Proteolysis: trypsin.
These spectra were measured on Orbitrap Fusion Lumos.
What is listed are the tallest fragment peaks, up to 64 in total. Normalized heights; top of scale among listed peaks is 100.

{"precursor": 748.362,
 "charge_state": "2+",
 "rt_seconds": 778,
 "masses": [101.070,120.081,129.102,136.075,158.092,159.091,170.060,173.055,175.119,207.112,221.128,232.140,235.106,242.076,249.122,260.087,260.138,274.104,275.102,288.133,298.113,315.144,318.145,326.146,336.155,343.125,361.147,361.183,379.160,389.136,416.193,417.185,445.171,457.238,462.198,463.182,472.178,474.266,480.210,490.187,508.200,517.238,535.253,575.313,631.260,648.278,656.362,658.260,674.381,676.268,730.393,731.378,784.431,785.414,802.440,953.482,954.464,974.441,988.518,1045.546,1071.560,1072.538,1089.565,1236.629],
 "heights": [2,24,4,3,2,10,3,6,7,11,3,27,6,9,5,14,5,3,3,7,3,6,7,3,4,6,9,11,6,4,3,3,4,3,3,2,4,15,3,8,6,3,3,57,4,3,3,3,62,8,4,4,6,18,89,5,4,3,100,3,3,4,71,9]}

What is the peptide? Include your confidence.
{"GDSFTWQVTLEGR": "almost certain"}

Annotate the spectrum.
immonium Q = 101.070 | immonium F = 120.081 | y1-NH3 = 158.092 | immonium W = 159.091 | b2 = 173.055 | y1 = 175.119 | int. SF-CO = 207.112 | int. FT-CO = 221.128 | y2 = 232.140 | int. SF = 235.106 | b3-H2O = 242.076 | int. FT = 249.122 | b3 = 260.087 | int. TW-CO = 260.138 | int. TW = 288.133 | int. WQ = 315.144 | int. SFT-H2O = 318.145 | int. SFT = 336.155 | y3 = 361.183 | int. TWQ = 416.193 | y4-NH3 = 457.238 | y4 = 474.266 | a5 = 480.210 | b5-H2O = 490.187 | b5 = 508.200 | y5 = 575.313 | y6 = 674.381 | b6-H2O = 676.268 | y7-H2O = 784.431 | y7-NH3 = 785.414 | y7 = 802.440 | y8 = 988.518 | y9-H2O = 1071.560 | y9-NH3 = 1072.538 | y9 = 1089.565 | y10 = 1236.629

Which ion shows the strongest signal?
The signal at m/z 988.518 is annotated y8: the last 8 residues (WQVTLEGR), charge 1+.